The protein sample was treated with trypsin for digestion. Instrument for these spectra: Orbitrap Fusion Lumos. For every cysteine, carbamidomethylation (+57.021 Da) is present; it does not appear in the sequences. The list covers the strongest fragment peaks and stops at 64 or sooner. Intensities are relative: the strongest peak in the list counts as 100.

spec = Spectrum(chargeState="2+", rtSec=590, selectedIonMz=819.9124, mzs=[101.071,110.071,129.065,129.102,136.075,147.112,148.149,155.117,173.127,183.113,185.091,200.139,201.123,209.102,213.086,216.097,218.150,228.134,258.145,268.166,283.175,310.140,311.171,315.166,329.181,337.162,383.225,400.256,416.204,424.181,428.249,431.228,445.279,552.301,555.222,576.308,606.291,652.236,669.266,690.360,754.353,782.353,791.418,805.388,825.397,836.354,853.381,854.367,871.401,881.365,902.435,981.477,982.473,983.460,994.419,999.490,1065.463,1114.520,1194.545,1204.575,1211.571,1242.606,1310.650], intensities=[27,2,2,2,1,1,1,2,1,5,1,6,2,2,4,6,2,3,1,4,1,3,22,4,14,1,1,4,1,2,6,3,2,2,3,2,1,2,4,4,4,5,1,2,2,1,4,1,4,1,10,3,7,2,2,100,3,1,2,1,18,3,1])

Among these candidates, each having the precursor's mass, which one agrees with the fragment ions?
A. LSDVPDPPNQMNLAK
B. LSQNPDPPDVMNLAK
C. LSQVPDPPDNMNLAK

Choice C (LSQVPDPPDNMNLAK).

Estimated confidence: secure
Peak assignments: 101.071 [imm Q]; 129.102 [y1-18]; 147.112 [y1]; 173.127 [a2]; 183.113 [b2-18]; 185.091 [internal PD-28]; 200.139 [y2-18]; 201.123 [b2]; 213.086 [internal PD]; 216.097 [internal SQ]; 218.150 [y2]; 228.134 [internal QV]; 310.140 [internal PDP]; 311.171 [b3-18]; 315.166 [internal SQV]; 329.181 [b3]; 400.256 [a4]; 424.181 [internal PPDN]; 428.249 [b4]; 445.279 [y4]; 555.222 [internal PPDNM]; 606.291 [y11(2+)]; 669.266 [internal PPDNMN]; 690.360 [y6]; 805.388 [y7]; 902.435 [y8]; 981.477 [y9-18]; 982.473 [y9-17]; 999.490 [y9]; 1114.520 [y10]; 1194.545 [b11]; 1211.571 [y11]; 1310.650 [y12]